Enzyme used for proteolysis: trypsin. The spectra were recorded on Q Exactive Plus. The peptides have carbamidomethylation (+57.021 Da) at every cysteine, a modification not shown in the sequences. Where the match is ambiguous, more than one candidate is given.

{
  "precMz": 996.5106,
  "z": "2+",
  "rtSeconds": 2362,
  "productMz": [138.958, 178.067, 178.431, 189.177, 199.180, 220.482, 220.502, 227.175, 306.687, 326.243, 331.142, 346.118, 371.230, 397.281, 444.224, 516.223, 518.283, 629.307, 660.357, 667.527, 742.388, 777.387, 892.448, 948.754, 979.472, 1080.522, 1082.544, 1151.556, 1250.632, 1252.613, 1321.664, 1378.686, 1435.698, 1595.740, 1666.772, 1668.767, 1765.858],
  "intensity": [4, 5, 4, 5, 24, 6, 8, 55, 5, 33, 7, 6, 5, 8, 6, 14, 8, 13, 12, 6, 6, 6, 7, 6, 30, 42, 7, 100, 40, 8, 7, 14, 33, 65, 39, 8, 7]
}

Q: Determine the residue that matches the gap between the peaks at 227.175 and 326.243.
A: Subtraction gives 99.068, which matches the residue mass of valine (V) (99.068).

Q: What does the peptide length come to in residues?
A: Residue count: 20.

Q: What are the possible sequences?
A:
* IIVACGGAVATSTMAAEEIK: confident, 99%

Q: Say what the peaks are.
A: 1151.556 is y11; 1595.740 is y16; 227.175 is b2; 1080.522 is y10; 1250.632 is y12; 1666.772 is y17; 1435.698 is y15; 326.243 is b3; 979.472 is y9; 199.180 is a2; 1378.686 is y14; 660.357 is y6; 397.281 is b4; 518.283 is y4; 1321.664 is y13; 331.142 is int(VAC); 892.448 is y8; 1765.858 is y18; 346.118 is int(ACGG); 742.388 is b8; 444.224 is int(IVAC); 371.230 is y3-H2O

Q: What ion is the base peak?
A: At m/z 1151.556: y11, corresponding to the last 11 residues (ATSTMAAEEIK), charge 1+.

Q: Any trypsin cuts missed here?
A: No site was missed.